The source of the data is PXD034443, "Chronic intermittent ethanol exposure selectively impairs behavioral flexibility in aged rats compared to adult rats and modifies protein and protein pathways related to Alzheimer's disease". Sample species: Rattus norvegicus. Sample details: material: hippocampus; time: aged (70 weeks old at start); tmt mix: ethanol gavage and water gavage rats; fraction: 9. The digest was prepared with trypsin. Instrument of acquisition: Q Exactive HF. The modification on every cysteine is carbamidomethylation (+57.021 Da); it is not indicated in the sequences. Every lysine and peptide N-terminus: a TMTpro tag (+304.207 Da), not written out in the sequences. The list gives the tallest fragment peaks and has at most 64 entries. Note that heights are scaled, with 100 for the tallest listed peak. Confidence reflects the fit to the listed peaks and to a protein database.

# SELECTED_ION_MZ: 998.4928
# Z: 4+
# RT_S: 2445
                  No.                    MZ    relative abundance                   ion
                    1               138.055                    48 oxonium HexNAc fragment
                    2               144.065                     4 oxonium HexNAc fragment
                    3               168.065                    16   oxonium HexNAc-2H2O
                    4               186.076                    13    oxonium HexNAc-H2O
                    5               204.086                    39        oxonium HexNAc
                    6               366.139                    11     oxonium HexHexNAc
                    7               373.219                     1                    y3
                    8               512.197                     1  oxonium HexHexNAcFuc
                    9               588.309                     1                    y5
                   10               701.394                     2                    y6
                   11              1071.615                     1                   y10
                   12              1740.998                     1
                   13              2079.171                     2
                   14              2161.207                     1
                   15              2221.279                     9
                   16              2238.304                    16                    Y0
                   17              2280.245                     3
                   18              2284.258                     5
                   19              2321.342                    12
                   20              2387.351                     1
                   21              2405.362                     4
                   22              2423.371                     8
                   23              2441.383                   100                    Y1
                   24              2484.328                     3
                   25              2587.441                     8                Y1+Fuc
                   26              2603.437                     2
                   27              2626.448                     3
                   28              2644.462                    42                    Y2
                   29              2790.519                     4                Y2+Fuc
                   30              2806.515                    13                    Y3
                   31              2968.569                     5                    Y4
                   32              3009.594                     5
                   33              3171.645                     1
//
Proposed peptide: GKANSTGTLVITNPTR with an N-glycan of about 1753 Da, composition not settled
Probability correct: 90%
Alternative assignments: none